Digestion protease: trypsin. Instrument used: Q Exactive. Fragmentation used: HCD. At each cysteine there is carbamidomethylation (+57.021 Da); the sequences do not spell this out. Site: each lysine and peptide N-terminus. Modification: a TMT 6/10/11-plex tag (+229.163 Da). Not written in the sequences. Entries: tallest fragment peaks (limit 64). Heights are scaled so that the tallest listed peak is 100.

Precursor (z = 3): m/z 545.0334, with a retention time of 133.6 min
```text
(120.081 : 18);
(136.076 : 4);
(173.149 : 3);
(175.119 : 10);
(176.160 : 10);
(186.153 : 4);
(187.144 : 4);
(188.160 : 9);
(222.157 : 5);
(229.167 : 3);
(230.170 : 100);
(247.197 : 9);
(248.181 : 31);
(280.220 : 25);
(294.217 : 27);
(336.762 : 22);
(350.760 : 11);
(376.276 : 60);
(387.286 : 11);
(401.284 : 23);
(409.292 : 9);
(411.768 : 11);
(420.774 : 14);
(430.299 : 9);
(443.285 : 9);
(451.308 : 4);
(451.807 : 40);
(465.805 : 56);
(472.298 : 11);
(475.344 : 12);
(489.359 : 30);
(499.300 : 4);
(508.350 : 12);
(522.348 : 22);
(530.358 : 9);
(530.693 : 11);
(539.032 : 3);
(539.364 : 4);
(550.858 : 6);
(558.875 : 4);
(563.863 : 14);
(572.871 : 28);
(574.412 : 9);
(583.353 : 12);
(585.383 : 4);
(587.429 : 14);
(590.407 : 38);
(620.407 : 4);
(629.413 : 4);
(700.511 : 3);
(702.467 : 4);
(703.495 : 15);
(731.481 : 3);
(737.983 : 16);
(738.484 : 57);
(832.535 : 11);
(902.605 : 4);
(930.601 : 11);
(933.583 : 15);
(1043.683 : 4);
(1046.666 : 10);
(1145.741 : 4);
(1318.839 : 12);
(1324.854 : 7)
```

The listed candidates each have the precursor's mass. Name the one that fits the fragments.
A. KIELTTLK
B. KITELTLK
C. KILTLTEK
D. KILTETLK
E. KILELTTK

B, KITELTLK.

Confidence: secure
Marked peaks: 230.170 cleaved tag, 294.217 b1++, 350.760 b2++, 376.276 y1+, 401.284 b3++, 465.805 b4++, 489.359 y2+, 522.348 b5++, 539.032 precursor-H2O+++, 539.364 precursor-H2O+++ isotope, 563.863 b6-H2O++, 572.871 b6++, 587.429 b1+, 590.407 y3+, 620.407 b7-H2O++, 629.413 b7++, 700.511 b2+, 703.495 y4+, 832.535 y5+, 902.605 a4+, 930.601 b4+, 933.583 y6+, 1043.683 b5+, 1046.666 y7+